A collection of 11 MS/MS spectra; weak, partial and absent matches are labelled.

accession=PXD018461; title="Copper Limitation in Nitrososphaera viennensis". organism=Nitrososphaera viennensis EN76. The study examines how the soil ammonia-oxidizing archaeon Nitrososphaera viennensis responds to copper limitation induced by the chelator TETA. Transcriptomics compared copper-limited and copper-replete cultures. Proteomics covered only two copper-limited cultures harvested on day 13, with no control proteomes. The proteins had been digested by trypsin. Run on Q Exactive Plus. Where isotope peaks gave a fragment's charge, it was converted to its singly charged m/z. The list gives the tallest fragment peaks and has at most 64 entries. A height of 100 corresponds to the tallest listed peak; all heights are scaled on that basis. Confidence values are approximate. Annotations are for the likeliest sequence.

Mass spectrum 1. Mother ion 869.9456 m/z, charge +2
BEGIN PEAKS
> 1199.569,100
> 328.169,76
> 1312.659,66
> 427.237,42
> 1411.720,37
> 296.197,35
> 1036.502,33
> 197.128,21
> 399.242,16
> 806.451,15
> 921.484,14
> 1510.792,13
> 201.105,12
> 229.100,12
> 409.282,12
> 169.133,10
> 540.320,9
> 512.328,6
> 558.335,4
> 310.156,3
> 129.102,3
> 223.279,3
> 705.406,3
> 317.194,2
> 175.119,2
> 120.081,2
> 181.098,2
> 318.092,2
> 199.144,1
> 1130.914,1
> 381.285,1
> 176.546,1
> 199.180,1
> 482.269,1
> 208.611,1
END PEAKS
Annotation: 175.119 -> y1+, 317.194 -> y3+, 558.335 -> y6+, 705.406 -> y7+, 806.451 -> y8+, 921.484 -> y9+, 1036.502 -> y10+, 1199.569 -> y11+, 1312.659 -> y12+, 1411.720 -> y13+, 1510.792 -> y14+, 229.100 -> b2+, 328.169 -> b3+, 427.237 -> b4+, 540.320 -> b5+, 310.156 -> b3-H2O+, 201.105 -> a2+, 399.242 -> a4+, 512.328 -> a5+, 169.133 -> int. PV-CO, 197.128 -> int. PV, 199.144 -> int. VV, 296.197 -> int. PVV, 409.282 -> int. PVVI, 120.081 -> immonium F
First choice: MPVVIYDDTFGALAAR (0.99)
Modifications: none; Chemical formula: C79H123N19O23S; Monoisotopic mass: 1737.8760 Da; Order taken from the database: M1-P2, G11-L13

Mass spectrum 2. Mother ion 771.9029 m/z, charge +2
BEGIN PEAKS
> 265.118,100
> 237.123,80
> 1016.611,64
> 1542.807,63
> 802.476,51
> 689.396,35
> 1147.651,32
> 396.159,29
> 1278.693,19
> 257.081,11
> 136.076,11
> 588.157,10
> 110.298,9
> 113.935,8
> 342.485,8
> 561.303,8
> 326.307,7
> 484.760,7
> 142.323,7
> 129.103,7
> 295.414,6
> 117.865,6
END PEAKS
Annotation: 561.303 -> y4+, 689.396 -> y5+, 802.476 -> y6+, 1016.611 -> y8+, 1147.651 -> y9+, 1278.693 -> y10+, 265.118 -> b2+, 396.159 -> b3+, 129.103 -> y1-H2O+, 237.123 -> a2+, 1542.807 -> precursor+, 136.076 -> immonium Y
First choice: TYMMTIIKEREK (0.99)
Modifications: none; Chemical formula: C67H115N17O20S2; Monoisotopic mass: 1541.7946 Da; Order taken from the database: T1-Y2, T5-I6, E9-K12

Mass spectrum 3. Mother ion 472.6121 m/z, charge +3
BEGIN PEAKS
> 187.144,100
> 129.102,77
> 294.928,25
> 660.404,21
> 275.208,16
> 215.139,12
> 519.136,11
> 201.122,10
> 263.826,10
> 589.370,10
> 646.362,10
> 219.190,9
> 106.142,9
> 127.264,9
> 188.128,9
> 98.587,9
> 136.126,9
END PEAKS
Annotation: 275.208 -> y2+, 589.370 -> y5+, 660.404 -> y6+, 215.139 -> b2+, 129.102 -> y1-H2O+, 187.144 -> a2+
First choice: TLKDIANASNIKK (0.90)
Modifications: none; Chemical formula: C61H110N18O20; Monoisotopic mass: 1414.8144 Da; Order taken from the database: T1-L2, K3-N7, S9-I11

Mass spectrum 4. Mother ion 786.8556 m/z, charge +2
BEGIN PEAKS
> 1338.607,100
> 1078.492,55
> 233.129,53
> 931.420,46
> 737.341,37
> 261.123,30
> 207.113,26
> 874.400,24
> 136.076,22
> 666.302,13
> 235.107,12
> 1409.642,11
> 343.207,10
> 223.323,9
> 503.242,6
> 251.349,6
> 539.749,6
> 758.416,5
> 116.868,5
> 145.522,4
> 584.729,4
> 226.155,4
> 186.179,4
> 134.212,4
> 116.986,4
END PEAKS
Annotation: 343.207 -> y3+, 503.242 -> y4+, 666.302 -> y5+, 737.341 -> y6+, 874.400 -> y7+, 931.420 -> y8+, 1078.492 -> y9+, 539.749 -> y9++, 1338.607 -> y11+, 1409.642 -> y12+, 235.107 -> b2+, 207.113 -> a2+, 233.129 -> int. PY-CO, 261.123 -> int. PY, 136.076 -> immonium Y
First choice: YAPYFGHAYC[Carbamidomethyl]PAR (0.99)
Modifications: carbamidomethylation on C10; Chemical formula: C74H97N19O18S; Monoisotopic mass: 1571.6980 Da; Order taken from the database: P3-Y4, P11-R13

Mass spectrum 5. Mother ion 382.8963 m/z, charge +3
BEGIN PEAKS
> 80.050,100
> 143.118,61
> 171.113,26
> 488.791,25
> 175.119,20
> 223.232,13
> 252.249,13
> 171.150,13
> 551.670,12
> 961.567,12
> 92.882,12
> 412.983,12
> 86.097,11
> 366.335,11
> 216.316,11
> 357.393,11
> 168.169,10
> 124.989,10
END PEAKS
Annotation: 175.119 -> y1+, 488.791 -> y8++, 171.113 -> b2+, 143.118 -> a2+
First choice: VAVVAFTQRR (0.60)

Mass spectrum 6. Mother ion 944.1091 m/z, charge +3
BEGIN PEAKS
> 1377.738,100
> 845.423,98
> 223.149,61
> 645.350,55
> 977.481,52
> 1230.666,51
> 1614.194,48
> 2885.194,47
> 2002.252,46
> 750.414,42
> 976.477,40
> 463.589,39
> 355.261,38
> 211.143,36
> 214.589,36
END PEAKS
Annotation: 645.350 -> y5+, 845.423 -> y7+, 976.477 -> y8+
First choice: YSDAYYLHGLAVETAEAMAEWVNAR (0.60)

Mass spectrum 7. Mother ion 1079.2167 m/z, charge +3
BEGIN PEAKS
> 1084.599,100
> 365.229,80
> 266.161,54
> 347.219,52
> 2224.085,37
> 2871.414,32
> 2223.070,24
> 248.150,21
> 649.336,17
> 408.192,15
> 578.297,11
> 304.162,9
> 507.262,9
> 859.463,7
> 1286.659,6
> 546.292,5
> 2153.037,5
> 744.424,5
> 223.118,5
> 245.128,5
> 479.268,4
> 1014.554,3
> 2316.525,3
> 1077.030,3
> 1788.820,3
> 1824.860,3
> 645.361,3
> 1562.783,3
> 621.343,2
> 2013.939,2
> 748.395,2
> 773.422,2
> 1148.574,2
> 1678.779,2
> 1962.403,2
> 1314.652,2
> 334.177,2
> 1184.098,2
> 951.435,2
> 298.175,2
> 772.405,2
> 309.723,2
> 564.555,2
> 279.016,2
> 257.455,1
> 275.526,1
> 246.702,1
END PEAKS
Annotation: 304.162 -> y2+, 546.292 -> y4+, 645.361 -> y5+, 744.424 -> y6+, 859.463 -> y7+, 1084.599 -> y9+, 1286.659 -> y11+, 1562.783 -> y13+, 1824.860 -> y15+, 2223.070 -> y19+, 2871.414 -> y25+, 266.161 -> b2+, 365.229 -> b3+, 772.405 -> b6+, 248.150 -> b2-H2O+, 347.219 -> b3-H2O+, 245.128 -> int. PF, 298.175 -> int. PLS, 334.177 -> int. YVA, 408.192 -> int. PFY, 507.262 -> int. VPFY, 578.297 -> int. PFYVA, 649.336 -> int. PFYVAA, 2224.085 -> y19+ 13C
First choice: HKVPFYVAAPLSTFDFESDPKDVVIEER (0.90)
Modifications: none; Chemical formula: C150H223N35O45; Monoisotopic mass: 3234.6237 Da; Order taken from the database: H1-K2, P4-Y6, V7-A9, P10-T13, F14-D15, F16-E17, S18-D19, P20-K21, I25-E26, E27-R28

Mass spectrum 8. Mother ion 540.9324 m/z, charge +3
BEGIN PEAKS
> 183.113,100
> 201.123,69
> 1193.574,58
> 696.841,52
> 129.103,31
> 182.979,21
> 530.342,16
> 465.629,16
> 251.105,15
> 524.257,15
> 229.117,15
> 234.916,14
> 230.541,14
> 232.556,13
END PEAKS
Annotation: 1193.574 -> y9+, 696.841 -> y11++, 229.117 -> b2+, 129.103 -> y1-H2O+, 201.123 -> a2+
First choice: EVAQMRDELDRMK (0.60)

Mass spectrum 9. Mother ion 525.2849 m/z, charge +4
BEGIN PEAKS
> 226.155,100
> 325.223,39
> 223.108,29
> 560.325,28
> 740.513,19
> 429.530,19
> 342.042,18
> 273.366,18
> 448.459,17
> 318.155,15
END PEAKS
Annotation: 740.513 -> y6+, 560.325 -> y9++
First choice: ASDSIALASYYDTPIKVRK (0.60)

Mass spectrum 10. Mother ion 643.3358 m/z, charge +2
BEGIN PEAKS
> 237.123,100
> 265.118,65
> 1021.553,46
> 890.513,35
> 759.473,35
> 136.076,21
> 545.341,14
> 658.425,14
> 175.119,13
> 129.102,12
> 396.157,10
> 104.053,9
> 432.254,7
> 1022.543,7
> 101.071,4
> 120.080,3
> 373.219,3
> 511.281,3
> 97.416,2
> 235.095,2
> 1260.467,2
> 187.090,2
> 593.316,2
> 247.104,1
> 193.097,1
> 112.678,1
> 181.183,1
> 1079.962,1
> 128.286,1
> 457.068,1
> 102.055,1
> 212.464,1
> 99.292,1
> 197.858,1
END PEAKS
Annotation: 175.119 -> y1+, 432.254 -> y3+, 545.341 -> y4+, 658.425 -> y5+, 759.473 -> y6+, 890.513 -> y7+, 1021.553 -> y8+, 511.281 -> y8++, 265.118 -> b2+, 396.157 -> b3+, 237.123 -> a2+, 102.055 -> immonium E, 104.053 -> immonium M, 136.076 -> immonium Y
First choice: TYMMTIIKER (0.99)
Modifications: none; Chemical formula: C56H96N14O16S2; Monoisotopic mass: 1284.6570 Da; Order taken from the database: T1-Y2, K8-E9

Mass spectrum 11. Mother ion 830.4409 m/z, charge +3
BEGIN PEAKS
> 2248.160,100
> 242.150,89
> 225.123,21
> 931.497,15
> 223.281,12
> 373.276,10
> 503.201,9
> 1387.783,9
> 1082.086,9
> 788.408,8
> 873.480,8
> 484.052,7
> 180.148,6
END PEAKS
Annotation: 373.276 -> y3+, 1387.783 -> y12+, 873.480 -> y16++, 2248.160 -> y22+, 242.150 -> b2+, 225.123 -> b2-NH3+
First choice: LQSGGSVDSSALSEQEKKGLDLLK (0.60)